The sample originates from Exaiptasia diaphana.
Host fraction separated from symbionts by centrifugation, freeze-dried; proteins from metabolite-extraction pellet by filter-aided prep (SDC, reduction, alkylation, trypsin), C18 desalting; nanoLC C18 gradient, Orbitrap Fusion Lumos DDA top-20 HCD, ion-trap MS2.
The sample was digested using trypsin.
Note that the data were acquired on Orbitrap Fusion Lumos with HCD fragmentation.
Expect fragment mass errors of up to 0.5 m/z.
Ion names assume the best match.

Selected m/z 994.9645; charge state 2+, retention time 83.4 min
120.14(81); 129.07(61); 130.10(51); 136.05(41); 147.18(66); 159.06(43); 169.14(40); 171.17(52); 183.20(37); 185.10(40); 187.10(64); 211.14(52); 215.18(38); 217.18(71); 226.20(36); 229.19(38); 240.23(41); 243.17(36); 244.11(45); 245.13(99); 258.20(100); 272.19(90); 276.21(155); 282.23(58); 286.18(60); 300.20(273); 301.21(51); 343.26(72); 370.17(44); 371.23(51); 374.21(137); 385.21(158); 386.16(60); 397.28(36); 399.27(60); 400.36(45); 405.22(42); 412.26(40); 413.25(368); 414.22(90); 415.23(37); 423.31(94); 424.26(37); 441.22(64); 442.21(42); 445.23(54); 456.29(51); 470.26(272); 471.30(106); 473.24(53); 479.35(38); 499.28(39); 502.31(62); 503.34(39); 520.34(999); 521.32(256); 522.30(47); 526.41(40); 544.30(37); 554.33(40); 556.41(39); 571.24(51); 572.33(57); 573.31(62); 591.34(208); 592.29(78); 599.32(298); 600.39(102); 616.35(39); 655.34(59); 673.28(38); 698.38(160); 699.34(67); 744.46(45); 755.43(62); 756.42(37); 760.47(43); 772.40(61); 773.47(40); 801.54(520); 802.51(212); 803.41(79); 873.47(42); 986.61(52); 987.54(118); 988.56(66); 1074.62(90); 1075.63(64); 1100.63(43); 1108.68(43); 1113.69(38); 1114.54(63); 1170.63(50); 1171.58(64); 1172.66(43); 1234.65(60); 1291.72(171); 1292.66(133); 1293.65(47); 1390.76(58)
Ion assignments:
| m/z | ion |
|---|---|
| 147.18 | y1 +K |
| 276.21 | y2 +E |
| 423.31 | y3 +F |
| 520.34 | y4 +P |
| 591.34 | y5 +A |
| 801.54 | y7 +PL |
| 987.54 | y8 +W |
| 1074.62 | y9 +S |
| 1234.65 | y10 +C[+57.0215] |
| 1291.72 | y11 +G |
| 1390.76 | y12 +V |
| 760.47 | y13²⁺ +E |
| 300.20 | b3 +C[+39.9949]GV |
| 413.25 | b4 +I |
| 470.26 | b5 +G |
| 599.32 | b6 +E |
| 698.38 | b7 +V |
| 755.43 | b8 +G |
| 258.20 | y2-H2O |
| 502.31 | y4-H2O |
| 573.31 | y5-H2O |
| 282.23 | b3-H2O |
| 1170.63 | b11-H2O |
| 272.19 | a3 |
| 385.21 | a4 |
| 571.24 | a6 |
| 120.14 | imm(F) |
| 159.06 | imm(W) |
| 414.22 | b4 13C |
| 424.26 | y3 13C |
| 471.30 | b5 13C |
| 521.32 | y4 13C |
| 592.29 | y5 13C |
| 600.39 | b6 13C |
| 699.34 | b7 13C |
| 756.42 | b8 13C |
| 802.51 | y7 13C |
| 988.56 | y8 13C |
| 1075.63 | y9 13C |
| 1292.66 | y11 13C |
Proposed sequence: C[+39.9949]GVIGEVGC[+57.0215]SWPLAPFEK, likely, 70%; else something else, unlikely, 30%